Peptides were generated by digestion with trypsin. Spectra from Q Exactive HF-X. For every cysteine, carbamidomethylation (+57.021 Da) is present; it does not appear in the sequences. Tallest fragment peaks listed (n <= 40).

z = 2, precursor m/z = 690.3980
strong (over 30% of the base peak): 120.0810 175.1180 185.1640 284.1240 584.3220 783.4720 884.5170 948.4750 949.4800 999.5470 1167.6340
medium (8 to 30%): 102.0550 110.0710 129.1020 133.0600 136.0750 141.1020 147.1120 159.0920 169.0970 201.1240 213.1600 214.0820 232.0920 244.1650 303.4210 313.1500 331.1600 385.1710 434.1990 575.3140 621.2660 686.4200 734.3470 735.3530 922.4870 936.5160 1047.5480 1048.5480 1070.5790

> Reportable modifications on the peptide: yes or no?
No modification to report.

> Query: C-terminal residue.
Arginine, symbol R.

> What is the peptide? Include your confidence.
IVPADTPGIEIVR (confident, 99%)

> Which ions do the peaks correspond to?
102.06: E immonium, 141.10: internal-PA-28, 169.10: internal-PA, 175.12: y1, 185.16: a2, 213.16: b2, 284.12: internal-PAD, 385.17: internal-PADT, 575.31: y11-18^2, 584.32: y11^2, 686.42: y6, 783.47: y7, 884.52: y8, 999.55: y9, 1070.58: y10, 1167.63: y11